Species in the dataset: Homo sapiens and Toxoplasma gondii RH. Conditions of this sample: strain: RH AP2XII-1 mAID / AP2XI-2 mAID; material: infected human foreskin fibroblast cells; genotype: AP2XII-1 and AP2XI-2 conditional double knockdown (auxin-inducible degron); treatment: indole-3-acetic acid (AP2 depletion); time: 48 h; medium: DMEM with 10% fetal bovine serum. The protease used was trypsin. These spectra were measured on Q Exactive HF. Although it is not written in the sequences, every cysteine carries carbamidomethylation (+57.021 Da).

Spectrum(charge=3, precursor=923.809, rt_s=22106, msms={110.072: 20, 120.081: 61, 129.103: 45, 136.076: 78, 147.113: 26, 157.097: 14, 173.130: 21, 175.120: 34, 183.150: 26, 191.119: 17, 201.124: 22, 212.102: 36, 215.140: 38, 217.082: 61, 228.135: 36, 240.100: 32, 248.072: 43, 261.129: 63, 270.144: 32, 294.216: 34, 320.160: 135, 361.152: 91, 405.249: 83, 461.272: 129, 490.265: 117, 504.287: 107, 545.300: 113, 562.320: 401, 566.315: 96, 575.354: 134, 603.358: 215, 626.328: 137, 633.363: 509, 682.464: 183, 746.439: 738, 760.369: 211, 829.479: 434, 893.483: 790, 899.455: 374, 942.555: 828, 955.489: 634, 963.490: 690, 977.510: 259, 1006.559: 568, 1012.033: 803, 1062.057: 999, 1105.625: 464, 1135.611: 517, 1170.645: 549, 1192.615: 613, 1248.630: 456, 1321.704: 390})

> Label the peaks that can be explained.
147.113 → y(1) +K
461.272 → y(4) +NSI
562.320 → y(5) +T
633.363 → y(6) +A
746.439 → y(7) +L
893.483 → y(8) +M[Oxidation]
1006.559 → y(9) +L
1105.625 → y(10) +V
1321.704 → y(12) +SE
157.097 → b(2) +VG
320.160 → b(3) +Y
490.265 → b(5) +LG
603.358 → b(6) +L
963.490 → b(9) +SCL
545.300 → y(5)-17
829.479 → y(8)-64
942.555 → y(9)-64
129.103 → a(2)
575.354 → a(6)
173.130 → int LS-28
201.124 → int LS
217.082 → int SE
248.072 → int SC
261.129 → int LM[Oxidation]
361.152 → int LSC
136.076 → imm(Y)

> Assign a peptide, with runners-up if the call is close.
VGYLGLSCLLDEQSEVLM[Oxidation]LATNSIK
Estimated confidence: confident
Also possible: none